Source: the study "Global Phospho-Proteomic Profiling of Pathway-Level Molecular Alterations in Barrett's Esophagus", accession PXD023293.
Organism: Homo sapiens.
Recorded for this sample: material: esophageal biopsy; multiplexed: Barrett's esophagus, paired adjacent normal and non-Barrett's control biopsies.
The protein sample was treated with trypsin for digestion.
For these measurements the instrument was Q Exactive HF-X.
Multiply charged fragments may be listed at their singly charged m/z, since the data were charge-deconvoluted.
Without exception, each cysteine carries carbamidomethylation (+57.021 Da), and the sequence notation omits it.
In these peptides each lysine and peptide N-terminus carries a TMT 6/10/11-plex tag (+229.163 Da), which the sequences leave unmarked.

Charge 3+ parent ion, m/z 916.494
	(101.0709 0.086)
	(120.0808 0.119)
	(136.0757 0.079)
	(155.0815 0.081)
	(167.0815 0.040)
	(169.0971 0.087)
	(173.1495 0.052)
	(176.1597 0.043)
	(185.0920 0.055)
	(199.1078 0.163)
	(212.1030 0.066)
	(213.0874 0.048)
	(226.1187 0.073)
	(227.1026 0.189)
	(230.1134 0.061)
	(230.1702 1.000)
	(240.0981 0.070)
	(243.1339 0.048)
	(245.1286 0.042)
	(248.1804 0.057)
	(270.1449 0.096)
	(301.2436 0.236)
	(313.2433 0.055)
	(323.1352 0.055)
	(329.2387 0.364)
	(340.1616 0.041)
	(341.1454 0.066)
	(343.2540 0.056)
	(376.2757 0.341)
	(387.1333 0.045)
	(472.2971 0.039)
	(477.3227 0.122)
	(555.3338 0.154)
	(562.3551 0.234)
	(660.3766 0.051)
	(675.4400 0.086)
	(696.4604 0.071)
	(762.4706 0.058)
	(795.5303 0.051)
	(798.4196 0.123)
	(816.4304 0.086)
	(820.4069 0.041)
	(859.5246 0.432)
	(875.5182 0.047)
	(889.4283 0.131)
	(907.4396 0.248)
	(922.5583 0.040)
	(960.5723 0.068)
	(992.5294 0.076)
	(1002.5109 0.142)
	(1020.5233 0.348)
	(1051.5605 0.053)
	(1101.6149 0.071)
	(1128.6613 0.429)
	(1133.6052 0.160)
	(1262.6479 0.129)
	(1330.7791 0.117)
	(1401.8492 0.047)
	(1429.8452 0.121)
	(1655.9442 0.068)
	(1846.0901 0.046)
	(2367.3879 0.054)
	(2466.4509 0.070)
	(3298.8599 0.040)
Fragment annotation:
ion	m/z
imm Q	101.0709
internal PS-H2O	167.0815
internal PA	169.0971
internal PS	185.0920
internal TP	199.1078
internal QT-H2O	212.1030
internal QP	226.1187
internal QT	230.1134
tag ion	230.1702
internal LE	243.1339
internal PAT	270.1449
b1	343.2540
y1	376.2757
b2	472.2971
b3-H2O	555.3338
y2	562.3551
b4	660.3766
y3	675.4400
y4	762.4706
b5	820.4069
y5	859.5246
b6-H2O	889.4283
b6	907.4396
y6	960.5723
a7	992.5294
b7-H2O	1002.5109
b7	1020.5233
y8	1128.6613
b8	1133.6052
b9	1262.6479
Best hit: IETSCSLLEQTQPATPSLWK
Probability correct: 99%
Close rivals: none
Molecular formula: C116[13C]8H201N27[15N]2O38S; Protein's organism: Homo sapiens